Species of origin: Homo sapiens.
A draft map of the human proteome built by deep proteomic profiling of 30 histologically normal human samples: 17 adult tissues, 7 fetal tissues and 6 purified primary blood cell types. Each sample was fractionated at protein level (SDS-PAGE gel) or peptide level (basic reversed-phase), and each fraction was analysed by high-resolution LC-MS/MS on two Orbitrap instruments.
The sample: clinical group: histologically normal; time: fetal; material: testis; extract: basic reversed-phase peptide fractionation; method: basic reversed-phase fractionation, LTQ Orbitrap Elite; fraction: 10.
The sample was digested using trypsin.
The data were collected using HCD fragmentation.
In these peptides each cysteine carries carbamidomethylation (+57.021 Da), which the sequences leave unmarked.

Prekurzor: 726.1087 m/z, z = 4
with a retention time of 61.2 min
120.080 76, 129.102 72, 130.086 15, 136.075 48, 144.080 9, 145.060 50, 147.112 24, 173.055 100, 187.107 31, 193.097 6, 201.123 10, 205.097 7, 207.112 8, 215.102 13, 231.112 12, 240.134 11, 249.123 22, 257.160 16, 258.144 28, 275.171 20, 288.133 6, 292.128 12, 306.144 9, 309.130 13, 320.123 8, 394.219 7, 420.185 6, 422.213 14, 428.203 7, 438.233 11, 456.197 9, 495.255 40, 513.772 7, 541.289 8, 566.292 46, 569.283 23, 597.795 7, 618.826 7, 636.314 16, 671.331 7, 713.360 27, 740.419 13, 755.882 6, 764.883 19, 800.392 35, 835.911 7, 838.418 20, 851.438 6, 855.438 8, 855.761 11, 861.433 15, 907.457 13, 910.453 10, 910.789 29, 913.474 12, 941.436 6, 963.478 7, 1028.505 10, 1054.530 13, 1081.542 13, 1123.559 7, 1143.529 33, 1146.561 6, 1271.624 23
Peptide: [Carbamyl]-EFGGGHIKDELFGTVKDDLSFAGYQK
Confidence: near certain, 99%
Modifications: carbamylation on the N-terminus; Molecular formula: C131H193N33O42; Calculated monoisotopic mass: 2900.3981 Da; Share of listed intensity explained: 73%; Bond coverage: 15 of 25; Taxon: Homo sapiens; Precursor neutral mass: 2900.406 Da; Order not shown by the fragments: G3-L11, G13-V15
Annotation: [(120.080, "immonium F"), (129.102, "y1-H2O"), (130.086, "y1-NH3"), (136.075, "immonium Y"), (145.060, "a1"), (147.112, "y1"), (173.055, "b1"), (201.123, "int(TV)"), (205.097, "int(FG)"), (257.160, "y2-H2O"), (258.144, "y2-NH3"), (275.171, "y2"), (288.133, "int(FGT-H2O)"), (292.128, "a2"), (306.144, "int(FGT)"), (309.130, "int(GGGH)"), (320.123, "b2"), (420.185, "int(AGYQ)"), (438.233, "y3"), (495.255, "y4"), (566.292, "y5"), (636.314, "y11++"), (713.360, "y6"), (755.882, "y14-H2O++"), (764.883, "y14++"), (800.392, "y7"), (838.418, "y15++"), (861.433, "y24+++"), (910.453, "y25+++"), (910.789, "y25+++ isotope"), (913.474, "y8"), (1028.505, "y9"), (1143.529, "y10"), (1271.624, "y11")]